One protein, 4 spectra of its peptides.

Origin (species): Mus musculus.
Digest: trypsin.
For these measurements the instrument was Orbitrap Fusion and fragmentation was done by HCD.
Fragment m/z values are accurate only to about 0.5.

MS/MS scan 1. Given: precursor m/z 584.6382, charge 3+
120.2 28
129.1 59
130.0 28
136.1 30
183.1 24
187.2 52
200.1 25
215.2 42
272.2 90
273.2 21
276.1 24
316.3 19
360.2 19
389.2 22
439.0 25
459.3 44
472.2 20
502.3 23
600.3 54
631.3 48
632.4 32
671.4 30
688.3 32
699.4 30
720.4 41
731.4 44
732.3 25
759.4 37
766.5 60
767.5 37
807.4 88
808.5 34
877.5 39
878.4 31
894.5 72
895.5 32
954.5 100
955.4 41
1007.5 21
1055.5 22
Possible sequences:
1. AQQMTGAAVQTYLLEK	0.99
Identified fragments:
276.1: y2
389.2: y3
502.3: y4
766.5: y6
894.5: y7
200.1: b2
459.3: b4
688.3: b7
759.4: b8
129.1: y1-H2O
183.1: b2-NH3
136.1: imm Y
767.5: y6 iso1
895.5: y7 iso1

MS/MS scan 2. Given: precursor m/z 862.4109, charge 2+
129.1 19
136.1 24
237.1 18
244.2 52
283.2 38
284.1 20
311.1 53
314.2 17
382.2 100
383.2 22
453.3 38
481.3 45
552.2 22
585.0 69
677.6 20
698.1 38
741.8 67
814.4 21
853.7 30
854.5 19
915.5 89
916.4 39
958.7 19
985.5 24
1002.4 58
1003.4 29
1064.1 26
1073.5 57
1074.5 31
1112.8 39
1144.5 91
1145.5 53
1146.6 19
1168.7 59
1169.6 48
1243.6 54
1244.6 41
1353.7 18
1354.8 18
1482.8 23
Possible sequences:
1. FYAVVAASPTSCENHK	0.99
Identified fragments:
915.5: y8
1002.4: y9
1073.5: y10
1144.5: y11
1243.6: y12
311.1: b2
382.2: b3
481.3: b4
129.1: y1-H2O
985.5: y9-NH3
283.2: a2
453.3: a4
552.2: a5
853.7: precursor-H2O++
136.1: imm Y
383.2: b3 iso1
916.4: y8 iso1
1003.4: y9 iso1
1074.5: y10 iso1
1145.5: y11 iso1
1244.6: y12 iso1

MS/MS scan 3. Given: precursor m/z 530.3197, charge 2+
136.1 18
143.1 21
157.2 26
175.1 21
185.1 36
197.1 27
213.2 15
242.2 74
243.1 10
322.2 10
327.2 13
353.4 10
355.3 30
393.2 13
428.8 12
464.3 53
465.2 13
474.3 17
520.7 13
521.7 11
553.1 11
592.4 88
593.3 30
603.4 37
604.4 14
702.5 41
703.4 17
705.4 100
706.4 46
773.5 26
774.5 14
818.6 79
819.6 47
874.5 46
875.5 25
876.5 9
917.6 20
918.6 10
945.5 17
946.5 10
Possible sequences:
1. AAVLIQAAFR	0.99
Identified fragments:
175.1: y1
322.2: y2
393.2: y3
464.3: y4
592.4: y5
705.4: y6
353.4: y6++
818.6: y7
917.6: y8
143.1: b2
242.2: b3
355.3: b4
157.2: y1-H2O
327.2: a4
465.2: y4 iso1
593.3: y5 iso1
706.4: y6 iso1
819.6: y7 iso1
918.6: y8 iso1

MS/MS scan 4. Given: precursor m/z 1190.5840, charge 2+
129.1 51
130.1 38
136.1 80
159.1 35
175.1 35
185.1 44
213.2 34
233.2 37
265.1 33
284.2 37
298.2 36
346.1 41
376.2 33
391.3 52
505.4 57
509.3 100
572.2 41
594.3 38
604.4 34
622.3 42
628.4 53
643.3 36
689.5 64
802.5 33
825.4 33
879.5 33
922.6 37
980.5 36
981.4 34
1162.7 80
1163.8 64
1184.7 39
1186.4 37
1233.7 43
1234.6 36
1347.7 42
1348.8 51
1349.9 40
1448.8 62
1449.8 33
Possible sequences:
1. YTEDIFYTNAGCTLVALNPFK	0.99
Identified fragments:
391.3: y3
505.4: y4
689.5: y6
1162.7: y11
1233.7: y12
1347.7: y13
1448.8: y14
265.1: b2
509.3: b4
622.3: b5
129.1: y1-H2O
376.2: b3-H2O
604.4: b5-H2O
594.3: a5
1163.8: y11 iso1
1234.6: y12 iso1
1449.8: y14 iso1

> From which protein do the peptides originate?
Unconventional myosin-XIX (Myo19, Q5SV80).

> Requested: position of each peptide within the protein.
YTEDIFYTNAGCTLVALNPFK (59-79), FYAVVAASPTSCENHK (148-163), AQQMTGAAVQTYLLEK (207-222), AAVLIQAAFR (786-795).

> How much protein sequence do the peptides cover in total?
7% of the sequence (63 out of 963 residues).